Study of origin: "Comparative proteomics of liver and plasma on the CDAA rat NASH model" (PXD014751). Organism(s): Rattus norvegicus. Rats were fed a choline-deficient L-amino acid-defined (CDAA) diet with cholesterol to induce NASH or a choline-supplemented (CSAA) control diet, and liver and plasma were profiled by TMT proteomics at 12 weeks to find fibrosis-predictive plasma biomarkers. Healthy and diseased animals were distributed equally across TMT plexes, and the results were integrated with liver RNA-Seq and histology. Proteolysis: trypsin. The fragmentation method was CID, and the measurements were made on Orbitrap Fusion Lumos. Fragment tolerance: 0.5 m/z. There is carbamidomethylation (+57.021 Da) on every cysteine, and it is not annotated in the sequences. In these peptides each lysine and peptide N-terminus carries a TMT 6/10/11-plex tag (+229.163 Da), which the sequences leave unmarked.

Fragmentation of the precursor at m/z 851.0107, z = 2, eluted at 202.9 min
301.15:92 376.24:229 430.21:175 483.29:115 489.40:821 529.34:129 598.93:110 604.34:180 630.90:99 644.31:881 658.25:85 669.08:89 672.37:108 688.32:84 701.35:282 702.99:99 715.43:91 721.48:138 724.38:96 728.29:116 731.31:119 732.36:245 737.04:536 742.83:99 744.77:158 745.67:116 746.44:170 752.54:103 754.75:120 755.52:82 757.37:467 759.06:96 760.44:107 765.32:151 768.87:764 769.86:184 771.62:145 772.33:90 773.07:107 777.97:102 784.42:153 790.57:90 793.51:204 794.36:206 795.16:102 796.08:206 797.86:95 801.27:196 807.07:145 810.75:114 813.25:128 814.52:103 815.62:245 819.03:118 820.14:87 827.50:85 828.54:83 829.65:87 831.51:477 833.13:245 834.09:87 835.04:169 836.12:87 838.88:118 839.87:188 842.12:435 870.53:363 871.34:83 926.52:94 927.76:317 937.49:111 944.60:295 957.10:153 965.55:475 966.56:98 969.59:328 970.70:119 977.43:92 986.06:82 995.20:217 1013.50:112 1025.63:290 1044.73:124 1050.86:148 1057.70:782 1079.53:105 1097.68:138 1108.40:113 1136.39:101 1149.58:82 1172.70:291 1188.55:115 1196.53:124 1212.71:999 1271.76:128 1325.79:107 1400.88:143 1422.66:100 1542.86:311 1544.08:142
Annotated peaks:
  1212.71 b9
  644.31 b4
  489.40 y2
  1057.70 y7
  831.51 y5
  757.37 b5
  842.12 precursor-H2O 2+
  870.53 b6
  969.59 b7
  944.60 y6
  1172.70 y8
  732.36 y4
  376.24 y1
  604.34 y3
  430.21 b2
  1400.88 y10
  1097.68 b8
  529.34 b3
  1271.76 y9
  970.70 b7 M+1
  1325.79 b10
  1079.53 b8-H2O
  814.52 y5-NH3
  301.15 b1
  715.43 y4-NH3
  871.34 b6 M+1
Possible sequences:
- AEVDLIVQDLK 0.99
Molecular formula: C71[13C]8H135N15[15N]2O23
Precursor error: -3.4 ppm
Explained intensity: 42%
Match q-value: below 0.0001
From protein: Selenocysteine lyase (Scly, Q68FT9)
Position in protein: 412-422
Species: Rattus norvegicus
Observed mass: 1700.007 Da
Residues the ladder does not order: none